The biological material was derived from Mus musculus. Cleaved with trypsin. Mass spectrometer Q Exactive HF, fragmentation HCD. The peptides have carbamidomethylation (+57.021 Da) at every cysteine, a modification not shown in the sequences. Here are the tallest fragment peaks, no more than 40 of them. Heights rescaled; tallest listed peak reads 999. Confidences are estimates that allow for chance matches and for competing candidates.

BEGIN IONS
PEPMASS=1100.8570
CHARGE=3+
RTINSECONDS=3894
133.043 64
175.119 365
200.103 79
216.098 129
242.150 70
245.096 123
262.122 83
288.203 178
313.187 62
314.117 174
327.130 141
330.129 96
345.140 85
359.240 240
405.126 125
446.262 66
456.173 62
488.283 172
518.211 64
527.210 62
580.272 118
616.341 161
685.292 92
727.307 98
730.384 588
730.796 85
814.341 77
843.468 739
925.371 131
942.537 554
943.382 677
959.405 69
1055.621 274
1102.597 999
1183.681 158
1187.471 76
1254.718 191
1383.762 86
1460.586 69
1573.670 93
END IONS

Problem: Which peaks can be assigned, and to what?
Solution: y1 +R = 175.119, y2 +L = 288.203, y3 +A = 359.240, y4 +E = 488.283, y5 +Q = 616.341, y6 +N = 730.384, y7 +I = 843.468, y8 +V = 942.537, y9 +L = 1055.621, y10 +Q = 1183.681, y11 +A = 1254.718, y12 +E = 1383.762, b3 +[Acetyl]-ASE = 330.129, b5 +IH = 580.272, b6 +M[Oxidation] = 727.307, b7 +S = 814.341, b8 +E = 943.382, b10 +PM[Oxidation] = 1187.471, b12 +CL = 1460.586, b12²⁺ = 730.796, b13 +I = 1573.670, b16²⁺ +ENT = 959.405, b8-H2O = 925.371, AQ internal = 200.103, NT internal = 216.098, QL internal = 242.150, PM[Oxidation] internal = 245.096, AQL internal = 313.187, ENT-H2O internal = 327.130, ENT internal = 345.140, PM[Oxidation]C internal = 405.126, PM[Oxidation]CL internal = 518.211, immonium C(cam) = 133.043

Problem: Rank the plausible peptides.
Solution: [Acetyl]-ASEIHM[Oxidation]SEPM[Oxidation]CLIENTEAQLVINQEALR - 0.99

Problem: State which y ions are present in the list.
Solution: y1, y2, y3, y4, y5, y6, y7, y8, y9, y10, y11 and y12.

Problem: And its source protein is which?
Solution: Guanylate-binding protein 1 (Gbp1, Q01514), residues 2 to 29; number of other genes with the same peptide: 1.

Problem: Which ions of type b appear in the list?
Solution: b3, b5, b6, b7, b8, b10, b12, b13 and b16.

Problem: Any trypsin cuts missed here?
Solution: No.